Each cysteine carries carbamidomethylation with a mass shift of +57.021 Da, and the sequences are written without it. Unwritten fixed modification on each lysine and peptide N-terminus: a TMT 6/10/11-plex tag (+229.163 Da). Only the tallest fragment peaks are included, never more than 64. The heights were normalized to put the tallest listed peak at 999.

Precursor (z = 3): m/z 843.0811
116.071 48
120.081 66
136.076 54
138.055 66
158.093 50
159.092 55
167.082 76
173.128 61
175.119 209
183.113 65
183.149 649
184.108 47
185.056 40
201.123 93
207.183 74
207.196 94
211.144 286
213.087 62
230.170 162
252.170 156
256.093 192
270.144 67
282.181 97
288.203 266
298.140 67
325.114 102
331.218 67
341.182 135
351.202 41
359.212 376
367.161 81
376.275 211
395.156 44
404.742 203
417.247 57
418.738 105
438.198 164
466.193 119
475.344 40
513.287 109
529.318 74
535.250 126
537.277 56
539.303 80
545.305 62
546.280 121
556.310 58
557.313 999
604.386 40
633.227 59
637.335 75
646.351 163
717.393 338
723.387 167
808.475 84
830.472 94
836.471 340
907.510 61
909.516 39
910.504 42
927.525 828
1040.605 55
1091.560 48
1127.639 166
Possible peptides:
1. EPTPS(+79.97)IAS(+79.97)DISLPIATQELR (confidence 0.90)
PTMs: phosphorylation on S5 and phosphorylation on S8
Elemental formula: C101[13C]4H178N25[15N]O41P2
Mass error: -0.3 ppm
Bonds covered: 12 of 19
Protein match: Extended synaptotagmin-2 (ESYT2, A0FGR8)
Labelled peaks: 158.093 (y1-NH3) | 173.128 (IS-CO internal) | 175.119 (y1) | 183.113 (IS-H2O internal) | 183.149 (LP-CO internal) | 201.123 (IS internal) | 211.144 (LP internal) | 230.170 (cleaved tag) | 282.181 (PIA internal) | 288.203 (y2) | 331.218 (a1) | 359.212 (b1) | 417.247 (y3) | 529.318 (a3) | 539.303 (b3-H2O) | 545.305 (y4) | 557.313 (b3) | 646.351 (y5) | 717.393 (y6) | 723.387 (b5-H3PO4) | 830.472 (y7) | 836.471 (b6-H3PO4) | 907.510 (b7-H3PO4) | 909.516 (y8-H2O) | 910.504 (y8-NH3) | 927.525 (y8) | 1040.605 (y9) | 1127.639 (y10)

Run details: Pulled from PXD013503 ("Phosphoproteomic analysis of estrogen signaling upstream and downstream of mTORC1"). Biological source: Homo sapiens. Sample conditions: strain: MCF-7; material: cells; mixed conditions: estrogen; estrogen plus rapamycin. Tandem mass spectra were obtained on Q Exactive.